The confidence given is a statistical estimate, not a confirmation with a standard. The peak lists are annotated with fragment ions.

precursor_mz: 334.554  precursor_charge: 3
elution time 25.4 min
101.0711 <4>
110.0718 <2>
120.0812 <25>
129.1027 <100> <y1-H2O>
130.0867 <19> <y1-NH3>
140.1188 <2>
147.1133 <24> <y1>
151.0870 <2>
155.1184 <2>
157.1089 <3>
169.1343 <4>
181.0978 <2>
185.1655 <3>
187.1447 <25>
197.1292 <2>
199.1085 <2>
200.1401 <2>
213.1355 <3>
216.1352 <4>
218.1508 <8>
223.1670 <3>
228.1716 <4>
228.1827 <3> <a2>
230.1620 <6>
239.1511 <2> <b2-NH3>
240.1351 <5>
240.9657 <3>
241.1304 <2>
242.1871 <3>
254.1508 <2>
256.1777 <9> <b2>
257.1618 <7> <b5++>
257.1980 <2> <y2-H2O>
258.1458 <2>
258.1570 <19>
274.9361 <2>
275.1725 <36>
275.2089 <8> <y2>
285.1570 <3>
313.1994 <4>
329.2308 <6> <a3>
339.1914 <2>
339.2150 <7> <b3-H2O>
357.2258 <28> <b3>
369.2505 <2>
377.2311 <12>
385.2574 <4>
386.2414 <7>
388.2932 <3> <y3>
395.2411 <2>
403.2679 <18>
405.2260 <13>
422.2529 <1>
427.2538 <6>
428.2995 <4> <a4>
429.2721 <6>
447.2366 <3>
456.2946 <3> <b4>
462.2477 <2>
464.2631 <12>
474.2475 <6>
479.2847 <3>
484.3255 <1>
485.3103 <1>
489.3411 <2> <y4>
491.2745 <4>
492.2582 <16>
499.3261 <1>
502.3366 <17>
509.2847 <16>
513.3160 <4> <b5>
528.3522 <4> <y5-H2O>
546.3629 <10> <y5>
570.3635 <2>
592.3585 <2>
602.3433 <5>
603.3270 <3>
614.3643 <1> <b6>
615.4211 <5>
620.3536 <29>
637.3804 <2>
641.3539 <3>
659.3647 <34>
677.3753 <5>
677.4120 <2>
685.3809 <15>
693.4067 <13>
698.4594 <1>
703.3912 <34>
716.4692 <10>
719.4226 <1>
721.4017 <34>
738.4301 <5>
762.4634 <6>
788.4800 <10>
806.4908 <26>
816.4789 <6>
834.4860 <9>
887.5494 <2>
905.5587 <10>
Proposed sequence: RVTVGTIKK
Match confidence: 99%
Not ruled out: none
Elemental formula: C44H84N14O12
Theoretical neutral mass: 1000.6393 Da
Backbone bonds with an ion: 7 of 8
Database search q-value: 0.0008
Neutral mass: 1000.640 Da
Further peaks fit a co-eluting peptide: RTFSKTIVKGAK, charge 4, m/z 334.71; its peaks: y2 218.1508; b2 258.1570; y3 275.1725; y4 403.2679; b3 405.2260; b4 492.2582; y5 502.3366; y6 615.4211; b5 620.3536; y7 716.4692; b6 721.4017; b7 834.4860

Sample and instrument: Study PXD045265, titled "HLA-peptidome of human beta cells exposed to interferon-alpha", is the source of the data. The sample was obtained from Homo sapiens. The spectra come from peptides that were not subjected to protease digestion. The experiment used Q Exactive HF as its mass spectrometer.